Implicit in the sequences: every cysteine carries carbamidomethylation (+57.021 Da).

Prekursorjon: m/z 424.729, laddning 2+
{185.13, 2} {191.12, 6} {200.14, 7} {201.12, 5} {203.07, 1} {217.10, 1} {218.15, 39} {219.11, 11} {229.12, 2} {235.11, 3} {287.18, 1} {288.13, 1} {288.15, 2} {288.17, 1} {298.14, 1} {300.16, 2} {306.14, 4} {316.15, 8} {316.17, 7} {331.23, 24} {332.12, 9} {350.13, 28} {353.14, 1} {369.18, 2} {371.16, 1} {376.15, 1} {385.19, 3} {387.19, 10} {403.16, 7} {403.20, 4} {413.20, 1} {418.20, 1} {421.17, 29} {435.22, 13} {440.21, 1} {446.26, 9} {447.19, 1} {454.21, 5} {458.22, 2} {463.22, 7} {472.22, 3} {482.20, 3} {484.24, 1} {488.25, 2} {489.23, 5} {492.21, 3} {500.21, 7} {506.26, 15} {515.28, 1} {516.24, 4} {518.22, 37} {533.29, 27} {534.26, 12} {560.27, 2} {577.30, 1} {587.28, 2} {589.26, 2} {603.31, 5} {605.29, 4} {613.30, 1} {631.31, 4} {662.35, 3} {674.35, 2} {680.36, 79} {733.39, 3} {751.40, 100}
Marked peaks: int(IA) = 185.13; int(AF-CO) = 191.12; y2-H2O = 200.14; y2-NH3 = 201.12; int(SD) = 203.07; int(FS-H2O) = 217.10; y2 = 218.15; int(AF) = 219.11; int(DI) = 229.12; int(FS) = 235.11; int(AFS-H2O) = 288.13; a3 = 288.17; int(SDI-H2O) = 298.14; int(DIA) = 300.16; int(AFS) = 306.14; int(SDI) = 316.15; b3 = 316.17; y3 = 331.23; int(FSD-H2O) = 332.12; int(FSD) = 350.13; b4-H2O = 385.19; int(SDIA) = 387.19; b4 = 403.20; int(AFSD) = 421.17; y4 = 446.26; int(FSDI) = 463.22; b5-H2O = 500.21; y5-H2O = 515.28; b5 = 518.22; y5 = 533.29; a6 = 603.31; b6-H2O = 613.30; b6 = 631.31; y6-H2O = 662.35; y6 = 680.36; y7-H2O = 733.39; y7 = 751.40
Rank 1: PAFSDIAK
Estimated confidence: very strong
Formula: C39H61N9O12; Theoretical neutral mass: 847.4440 Da; Intensity explained: 83%; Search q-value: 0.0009; From protein: Mitochondrial outer membrane protein porin (CTHT_0063120, G0SEB1); Residues: 4-11; Stretches of unproven order: A7-K8

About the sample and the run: The sample derives from Thermochaetoides thermophila. Sample conditions: material: purified mitochondrial complex I. The enzyme used for digestion was trypsin. Acquired on Orbitrap Fusion Lumos with HCD.